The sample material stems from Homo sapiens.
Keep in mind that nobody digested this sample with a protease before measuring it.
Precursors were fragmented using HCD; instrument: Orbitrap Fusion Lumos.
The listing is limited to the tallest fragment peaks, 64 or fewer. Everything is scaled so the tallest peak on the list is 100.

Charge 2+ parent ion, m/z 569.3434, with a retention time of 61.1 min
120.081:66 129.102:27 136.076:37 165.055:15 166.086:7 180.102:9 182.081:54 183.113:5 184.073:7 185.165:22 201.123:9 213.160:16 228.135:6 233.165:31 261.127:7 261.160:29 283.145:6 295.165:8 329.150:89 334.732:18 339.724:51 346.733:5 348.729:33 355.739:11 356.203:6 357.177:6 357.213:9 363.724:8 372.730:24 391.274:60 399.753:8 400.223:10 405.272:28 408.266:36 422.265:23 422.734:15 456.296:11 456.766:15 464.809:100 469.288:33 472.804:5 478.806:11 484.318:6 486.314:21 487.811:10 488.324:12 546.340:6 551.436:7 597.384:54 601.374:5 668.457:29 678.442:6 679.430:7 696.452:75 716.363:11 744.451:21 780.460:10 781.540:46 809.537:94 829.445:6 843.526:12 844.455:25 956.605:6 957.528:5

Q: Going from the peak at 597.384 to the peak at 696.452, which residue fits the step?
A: The distance between the peaks is 99.068, which fits the residue mass of valine (V), 99.068.

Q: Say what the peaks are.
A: 182.081 (y1), 329.150 (y2), 356.203 (b3), 469.288 (b4), 597.384 (b5), 696.452 (b6), 348.729 (b6 2+), 809.537 (b7), 405.272 (b7 2+), 956.605 (b8), 478.806 (b8 2+), 678.442 (b6-H2O), 679.430 (b6-NH3), 339.724 (b6-H2O 2+), 668.457 (a6), 781.540 (a7), 185.165 (int VI-CO), 213.160 (int VI), 233.165 (int IF-CO), 261.160 (int IF), 488.324 (int KVIF), 120.081 (F immonium), 136.076 (Y immonium)

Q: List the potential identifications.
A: {"RQALKVIFY": "very strong, 99%"}

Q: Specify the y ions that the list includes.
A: y1 and y2.

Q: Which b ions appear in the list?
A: b3, b4, b5, b6, b7 and b8.